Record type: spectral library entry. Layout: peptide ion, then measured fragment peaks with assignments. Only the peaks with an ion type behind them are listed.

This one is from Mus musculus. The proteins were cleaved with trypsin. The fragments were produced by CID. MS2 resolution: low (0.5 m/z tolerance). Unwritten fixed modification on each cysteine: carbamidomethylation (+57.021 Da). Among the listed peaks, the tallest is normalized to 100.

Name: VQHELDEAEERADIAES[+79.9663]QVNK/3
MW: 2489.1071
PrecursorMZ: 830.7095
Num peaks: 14
722.59 19 b6 or y19-H3PO4^3
755.43 37 y19^3
761.98 3 b13^2
792.08 9 y20-H2O^3 or y20-NH3^3
798.31 100 prec-H3PO4^3
918.60 3 b16^2
942.69 3 y16^2
950.14 3 y17-H3PO4^2
999.19 7 y17^2
1014.69 4 y18-H3PO4^2
1051.66 2 b9
1063.60 2 y18^2
1083.27 11 y19-H3PO4^2 or y9
1132.30 18 y19^2
Confidence in the match: 0.99

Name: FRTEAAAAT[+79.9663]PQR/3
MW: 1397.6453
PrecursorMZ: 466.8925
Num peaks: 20
338.66 11 b6^2
362.19 27 y6^2
374.24 37 b7^2
397.75 9 y7^2
400.32 17 y3
401.18 3 y3 M+1
409.70 28 b8^2
434.40 100 prec-H3PO4^3
451.38 29 b9-H3PO4^2
483.28 3 y4-H3PO4
581.30 14 y4
605.35 6 b5
612.92 8 b11^2
652.33 21 y5
653.37 4 y5 M+1
676.43 15 b6
677.48 4 b6 M+1
723.35 8 y6
747.45 9 b7
748.52 4 b7 M+1
Confidence in the match: 0.90